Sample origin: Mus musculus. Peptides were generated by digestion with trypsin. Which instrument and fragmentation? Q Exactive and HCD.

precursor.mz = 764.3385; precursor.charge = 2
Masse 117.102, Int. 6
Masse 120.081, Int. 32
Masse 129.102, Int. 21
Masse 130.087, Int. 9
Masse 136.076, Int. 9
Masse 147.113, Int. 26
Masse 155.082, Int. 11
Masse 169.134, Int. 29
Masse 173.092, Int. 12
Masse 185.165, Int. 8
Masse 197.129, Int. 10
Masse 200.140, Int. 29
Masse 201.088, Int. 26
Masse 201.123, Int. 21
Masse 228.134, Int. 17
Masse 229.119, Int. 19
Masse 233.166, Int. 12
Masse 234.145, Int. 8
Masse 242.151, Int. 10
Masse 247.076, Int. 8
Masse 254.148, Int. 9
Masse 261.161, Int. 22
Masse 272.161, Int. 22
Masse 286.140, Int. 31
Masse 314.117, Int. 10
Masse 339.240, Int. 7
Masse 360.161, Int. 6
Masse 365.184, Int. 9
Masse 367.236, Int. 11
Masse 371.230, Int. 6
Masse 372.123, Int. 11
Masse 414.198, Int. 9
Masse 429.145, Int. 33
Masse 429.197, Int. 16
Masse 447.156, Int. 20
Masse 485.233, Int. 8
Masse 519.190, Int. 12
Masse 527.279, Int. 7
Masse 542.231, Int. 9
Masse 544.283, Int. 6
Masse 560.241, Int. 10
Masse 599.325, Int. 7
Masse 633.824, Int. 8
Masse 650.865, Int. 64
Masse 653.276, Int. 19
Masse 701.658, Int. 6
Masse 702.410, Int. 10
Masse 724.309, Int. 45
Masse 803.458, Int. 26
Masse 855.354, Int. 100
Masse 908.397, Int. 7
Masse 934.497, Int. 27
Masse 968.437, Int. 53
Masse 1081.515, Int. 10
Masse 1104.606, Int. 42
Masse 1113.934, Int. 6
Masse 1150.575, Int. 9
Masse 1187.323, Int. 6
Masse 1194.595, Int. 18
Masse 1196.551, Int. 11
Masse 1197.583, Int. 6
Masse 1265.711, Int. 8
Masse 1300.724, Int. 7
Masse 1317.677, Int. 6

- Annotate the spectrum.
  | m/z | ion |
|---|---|
| 147.113 | y1 +K |
| 234.145 | y2 +S |
| 653.276 | y5 +C[Carbamidomethyl]C[Carbamidomethyl]V |
| 724.309 | y6 +A |
| 855.354 | y7 +M |
| 968.437 | y8 +I |
| 1081.515 | y9 +L |
| 1196.551 | y10 +D |
| 201.088 | b2 +EA |
| 447.156 | b4 +MD |
| 560.241 | b5 +L |
| 129.102 | y1-H2O |
| 130.087 | y1-NH3 |
| 314.117 | b3-H2O |
| 429.145 | b4-H2O |
| 542.231 | b5-H2O |
| 173.092 | a2 |
| 360.161 | internal MDL |

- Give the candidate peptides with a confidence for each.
  EAMDLIMAC[Carbamidomethyl]C[Carbamidomethyl]VSK
Conf.: firm